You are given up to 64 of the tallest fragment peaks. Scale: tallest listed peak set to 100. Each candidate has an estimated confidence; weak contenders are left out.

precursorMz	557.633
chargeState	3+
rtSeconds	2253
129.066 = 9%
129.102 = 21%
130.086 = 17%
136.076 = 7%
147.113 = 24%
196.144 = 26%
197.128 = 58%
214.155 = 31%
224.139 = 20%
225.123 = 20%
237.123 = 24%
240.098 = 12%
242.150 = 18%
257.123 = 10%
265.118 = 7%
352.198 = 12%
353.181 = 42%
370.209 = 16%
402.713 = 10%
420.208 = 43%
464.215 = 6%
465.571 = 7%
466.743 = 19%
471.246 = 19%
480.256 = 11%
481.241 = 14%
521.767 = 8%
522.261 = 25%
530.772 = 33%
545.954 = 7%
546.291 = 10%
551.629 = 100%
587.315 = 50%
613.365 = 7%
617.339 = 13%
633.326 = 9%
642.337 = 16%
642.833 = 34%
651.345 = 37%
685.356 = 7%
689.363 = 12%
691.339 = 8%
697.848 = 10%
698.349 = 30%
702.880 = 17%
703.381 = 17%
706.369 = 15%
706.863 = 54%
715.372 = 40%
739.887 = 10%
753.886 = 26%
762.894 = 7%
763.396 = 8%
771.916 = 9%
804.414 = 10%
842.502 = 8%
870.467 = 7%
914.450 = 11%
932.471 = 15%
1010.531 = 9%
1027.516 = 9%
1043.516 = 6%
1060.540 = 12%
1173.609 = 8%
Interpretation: QLQQLQQLRDSGEK, probability 99%
PTMs: none
Chemical formula: C69H119N23O25
Calculated monoisotopic mass: 1669.8747 Da
Matched intensity: 71%
Cleavages seen: 10 of 13
Protein: U4/U6.U5 tri-snRNP-associated protein 1 (SART1, O43290)
Protein positions: 511-524
Neutral mass: 1669.877 Da
Stretches of unproven order: R9-D10, S11-E13
Peak identities:
147.11 y1 +K
420.21 y4 +SGE
691.34 y6 +RD
804.41 y7 +L
402.71 y7 2+
932.47 y8 +Q
466.74 y8 2+
1060.54 y9 +Q
530.77 y9 2+
587.32 y10 2+ +L
651.35 y11 2+ +Q
715.37 y12 2+ +Q
771.92 y13 2+ +L
242.15 b2 +QL
370.21 b3 +Q
762.89 b13 2+
129.10 y1-H2O
130.09 y1-NH3
1043.52 y9-NH3
521.77 y9-H2O 2+
522.26 y9-NH3 2+
642.34 y11-H2O 2+
642.83 y11-NH3 2+
706.37 y12-H2O 2+
706.86 y12-NH3 2+
763.40 y13-NH3 2+
224.14 b2-H2O
225.12 b2-NH3
352.20 b3-H2O
353.18 b3-NH3
480.26 b4-H2O
481.24 b4-NH3
617.34 b10-H2O 2+
689.36 b12-H2O 2+
753.89 b13-H2O 2+
214.16 a2
551.63 p-H2O 3+
257.12 internal-QQ

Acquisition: Sample species: Homo sapiens. The sample: strain: U2OS; treatment: untreated; time: 0 h; extract: His10-SUMO-2 conjugate purification (denaturing). Protein cleavage by trypsin. Frag. method: HCD.